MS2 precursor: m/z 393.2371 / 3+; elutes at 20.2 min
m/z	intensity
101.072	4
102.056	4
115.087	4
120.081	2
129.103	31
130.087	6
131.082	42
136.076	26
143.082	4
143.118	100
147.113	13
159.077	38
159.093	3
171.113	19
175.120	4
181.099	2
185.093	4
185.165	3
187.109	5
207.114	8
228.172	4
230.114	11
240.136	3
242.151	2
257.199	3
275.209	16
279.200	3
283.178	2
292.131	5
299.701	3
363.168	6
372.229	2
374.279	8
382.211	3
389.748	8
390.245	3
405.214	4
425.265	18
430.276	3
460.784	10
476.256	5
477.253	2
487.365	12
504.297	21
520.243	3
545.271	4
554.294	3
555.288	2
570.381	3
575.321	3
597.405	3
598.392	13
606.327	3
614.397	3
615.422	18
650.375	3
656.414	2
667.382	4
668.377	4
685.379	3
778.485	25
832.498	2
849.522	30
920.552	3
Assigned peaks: 147.11 y1 +K, 275.21 y2 +K, 374.28 y3 +V, 487.37 y4 +L, 615.42 y5 +Q, 778.49 y6 +Y, 389.75 y6²⁺, 849.52 y7 +A, 425.27 y7²⁺, 920.55 y8 +A, 460.78 y8²⁺, 504.30 y9²⁺ +S, 171.11 b2 +GL, 129.10 y1-H2O, 130.09 y1-NH3, 257.20 y2-H2O, 598.39 y5-NH3, 299.70 y5-NH3²⁺, 832.50 y7-NH3, 240.14 b3-H2O, 382.21 b5-H2O, 545.27 b6-H2O, 143.12 a2, 115.09 internal AA-CO, 131.08 internal SA-CO, 143.08 internal AA, 159.08 internal SA, 228.17 internal VK, 230.11 internal SAA, 242.15 internal QL, 292.13 internal YQ, 363.17 internal AYQ, 405.21 internal YQL, 101.07 imm. Q, 136.08 imm. Y
Peptide call: GLSAAYQLVKK
Probability: 99%
Modifications: none
Theoretical neutral mass: 1176.6867 Da
Precursor error: +2.4 ppm
Backbone bonds with an ion: 9 of 10
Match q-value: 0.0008
Residues the ladder does not order: G1-L2

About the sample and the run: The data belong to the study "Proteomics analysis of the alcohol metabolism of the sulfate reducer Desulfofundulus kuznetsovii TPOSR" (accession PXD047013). Derived from Desulfofundulus sp. TPOSR. The sample: strain: TPOSR (DSM 110707); genome: GCF_011393055.1; material: cells; treatment: lactate (20 mM) as electron donor; time: mid-exponential phase. Proteins were digested with trypsin. Instrument used: Orbitrap Exploris 480. Fragmentation used: HCD.